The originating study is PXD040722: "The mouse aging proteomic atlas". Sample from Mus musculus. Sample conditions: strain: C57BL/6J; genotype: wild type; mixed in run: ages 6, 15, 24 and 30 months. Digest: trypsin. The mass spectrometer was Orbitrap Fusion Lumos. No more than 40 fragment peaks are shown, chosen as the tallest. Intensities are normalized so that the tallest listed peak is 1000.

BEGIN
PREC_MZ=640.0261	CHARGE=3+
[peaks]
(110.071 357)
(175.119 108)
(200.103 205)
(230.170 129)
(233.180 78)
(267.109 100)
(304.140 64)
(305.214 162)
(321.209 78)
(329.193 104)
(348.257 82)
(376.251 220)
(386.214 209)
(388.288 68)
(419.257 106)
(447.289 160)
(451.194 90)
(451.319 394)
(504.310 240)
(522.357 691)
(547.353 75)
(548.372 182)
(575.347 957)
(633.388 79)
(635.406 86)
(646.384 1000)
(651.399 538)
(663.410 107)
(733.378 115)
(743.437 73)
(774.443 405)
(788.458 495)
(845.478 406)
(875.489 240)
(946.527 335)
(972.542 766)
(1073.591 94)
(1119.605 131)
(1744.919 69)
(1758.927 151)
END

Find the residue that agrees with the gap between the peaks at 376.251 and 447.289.
Observed difference: 71.038. Matching residue: alanine (A). Residue mass: 71.037.

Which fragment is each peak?
110.07  imm H
200.10  int. AQ
267.11  int. HE
305.21  cleaved tag
348.26  a1
376.25  b1
447.29  b2
451.19  int. PSHE
451.32  y1
504.31  b3
522.36  y2
547.35  a4
575.35  b4
633.39  y3-H2O
646.38  b5
651.40  y3
774.44  b6
788.46  y4
845.48  b7
875.49  y5
946.53  b8
972.54  y6
1073.59  y7

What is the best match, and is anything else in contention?
[TMTpro]-AAGAAQATPSHEAK[TMTpro] - almost certain, 99%

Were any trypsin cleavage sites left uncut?
There are none.

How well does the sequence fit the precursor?
The mass error is 0.0 ppm, as the calculated m/z is 640.0261.

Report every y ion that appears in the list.
y1, y2, y3, y4, y5, y6 and y7.

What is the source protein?
LIM domain-containing protein 2 (Limd2, Q8BGB5), residues 4 to 17.